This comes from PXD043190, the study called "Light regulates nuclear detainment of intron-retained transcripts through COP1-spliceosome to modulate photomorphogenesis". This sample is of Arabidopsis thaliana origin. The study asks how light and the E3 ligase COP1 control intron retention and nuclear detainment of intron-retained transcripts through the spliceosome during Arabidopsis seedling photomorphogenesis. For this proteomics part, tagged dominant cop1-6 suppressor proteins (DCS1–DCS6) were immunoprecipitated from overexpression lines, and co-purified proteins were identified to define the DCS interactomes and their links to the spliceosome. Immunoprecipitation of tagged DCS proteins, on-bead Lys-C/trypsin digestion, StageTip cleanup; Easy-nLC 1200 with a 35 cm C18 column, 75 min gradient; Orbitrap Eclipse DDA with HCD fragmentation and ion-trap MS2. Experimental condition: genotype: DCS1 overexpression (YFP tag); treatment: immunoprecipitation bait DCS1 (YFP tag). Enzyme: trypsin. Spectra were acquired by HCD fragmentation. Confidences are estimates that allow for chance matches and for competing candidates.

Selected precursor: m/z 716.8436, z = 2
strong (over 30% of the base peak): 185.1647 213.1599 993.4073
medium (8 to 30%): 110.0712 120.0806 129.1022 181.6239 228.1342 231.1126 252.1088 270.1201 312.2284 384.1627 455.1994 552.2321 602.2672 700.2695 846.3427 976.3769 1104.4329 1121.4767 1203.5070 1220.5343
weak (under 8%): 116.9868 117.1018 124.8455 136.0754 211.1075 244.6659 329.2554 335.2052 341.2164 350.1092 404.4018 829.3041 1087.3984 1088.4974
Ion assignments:
270.1201 y2 +HN
384.1627 y3 +N
455.1994 y4 +A
602.2672 y5 +F
846.3427 y7 +ED
993.4073 y8 +F
1220.5343 y10 +VQ
213.1599 b2 +VL
312.2284 b3 +V
252.1088 y2-H2O
700.2695 y6-NH3
829.3041 y7-NH3
976.3769 y8-NH3
1104.4329 y9-NH3
552.2321 y9-H2O^2
1203.5070 y10-NH3
185.1647 a2
228.1342 internal VQ
341.2164 internal LVQ
110.0712 H immonium
120.0806 F immonium
Possible identities:
  VLVQFEDFANHN (99%)
Modified residues: none
Formula: C65H93N17O20
Calculated mass: 1431.6783 Da
Intensity explained: 80%
Cleavages seen: 8 of 11
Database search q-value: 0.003
Protein's organism: Arabidopsis thaliana
Cleavage: one end was not made by the enzyme